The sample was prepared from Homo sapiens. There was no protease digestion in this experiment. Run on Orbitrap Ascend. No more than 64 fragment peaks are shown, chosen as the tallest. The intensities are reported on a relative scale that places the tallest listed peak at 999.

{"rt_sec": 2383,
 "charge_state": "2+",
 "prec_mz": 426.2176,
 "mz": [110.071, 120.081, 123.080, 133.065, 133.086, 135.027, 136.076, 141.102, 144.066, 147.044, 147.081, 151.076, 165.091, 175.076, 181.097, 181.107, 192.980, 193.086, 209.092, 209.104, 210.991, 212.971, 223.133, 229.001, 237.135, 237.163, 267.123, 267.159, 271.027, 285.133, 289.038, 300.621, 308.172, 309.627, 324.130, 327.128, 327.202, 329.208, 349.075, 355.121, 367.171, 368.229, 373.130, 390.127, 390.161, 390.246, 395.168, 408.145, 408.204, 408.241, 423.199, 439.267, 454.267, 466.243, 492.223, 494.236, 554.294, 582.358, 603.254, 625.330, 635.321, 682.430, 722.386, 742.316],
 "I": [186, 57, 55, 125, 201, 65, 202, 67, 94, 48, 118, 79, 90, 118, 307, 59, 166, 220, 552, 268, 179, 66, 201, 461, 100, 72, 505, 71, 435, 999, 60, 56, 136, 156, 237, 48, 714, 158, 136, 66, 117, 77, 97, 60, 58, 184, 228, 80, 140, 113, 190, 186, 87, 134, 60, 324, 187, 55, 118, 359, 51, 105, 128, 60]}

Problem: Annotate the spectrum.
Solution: 368.229: y3 +HVL | 439.267: y4 +A | 554.294: y5 +D | 625.330: y6 +A | 722.386: y7 +P | 209.092: b2-H2O | 603.254: b6-H2O | 110.071: imm. H

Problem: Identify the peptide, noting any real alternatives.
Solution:
1) EPADAHVL (confidence 0.99)

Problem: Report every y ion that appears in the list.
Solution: y3, y4, y5, y6 and y7.

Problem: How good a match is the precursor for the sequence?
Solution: The expected m/z is 426.2165, making the error +2.5 ppm.

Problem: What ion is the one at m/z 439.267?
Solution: The identity of the m/z 439.267 peak is y4: the last 4 residues (AHVL), charge 1+.

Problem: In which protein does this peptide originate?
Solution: N-alpha-acetyltransferase 50 (NAA50, Q9GZZ1), residues 143 to 150.